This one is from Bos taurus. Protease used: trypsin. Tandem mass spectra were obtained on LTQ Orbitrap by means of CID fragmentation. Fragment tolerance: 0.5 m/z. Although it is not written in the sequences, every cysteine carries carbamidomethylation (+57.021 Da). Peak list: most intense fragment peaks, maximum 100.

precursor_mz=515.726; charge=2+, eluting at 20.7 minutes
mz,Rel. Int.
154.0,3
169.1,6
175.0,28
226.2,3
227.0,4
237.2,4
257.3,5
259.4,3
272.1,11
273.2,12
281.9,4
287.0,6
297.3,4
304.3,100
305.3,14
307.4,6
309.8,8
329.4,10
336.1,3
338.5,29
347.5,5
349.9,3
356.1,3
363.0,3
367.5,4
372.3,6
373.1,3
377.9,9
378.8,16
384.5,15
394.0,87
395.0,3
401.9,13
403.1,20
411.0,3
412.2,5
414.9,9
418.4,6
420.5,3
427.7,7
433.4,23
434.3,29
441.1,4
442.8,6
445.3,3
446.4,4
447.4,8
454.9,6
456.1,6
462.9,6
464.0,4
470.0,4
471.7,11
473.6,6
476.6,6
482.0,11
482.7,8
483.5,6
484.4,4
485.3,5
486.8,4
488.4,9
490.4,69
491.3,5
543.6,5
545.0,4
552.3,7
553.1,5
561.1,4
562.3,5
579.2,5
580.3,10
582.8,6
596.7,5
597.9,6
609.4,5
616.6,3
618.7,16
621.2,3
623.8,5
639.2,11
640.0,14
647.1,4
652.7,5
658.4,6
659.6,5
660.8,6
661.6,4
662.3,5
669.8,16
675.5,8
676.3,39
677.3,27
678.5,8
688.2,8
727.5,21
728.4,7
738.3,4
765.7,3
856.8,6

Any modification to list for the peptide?
Yes. Present: cyclisation to pyroglutamate on the N-terminus.

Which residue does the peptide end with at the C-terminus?
Residue: arginine (R).

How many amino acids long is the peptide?
9 amino acid residues.

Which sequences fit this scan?
[-17.0265]-QDEGKGEER, probability 0.99

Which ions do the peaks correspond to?
304.3 (y2), 309.8 (y5^2), 338.5 (y6^2 or b3-18), 394.0 (y7-18^2), 403.1 (y7^2), 433.4 (y3), 490.4 (y4), 491.3 (y4+i), 580.3 (b6-18), 618.7 (y5), 675.5 (y6), 727.5 (b7), 728.4 (b7+i)

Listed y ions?
y2, y3, y4, y5, y6 and y7.

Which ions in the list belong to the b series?
b7.

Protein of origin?
Neuromodulin (GAP43, P06836), residues 227 to 235.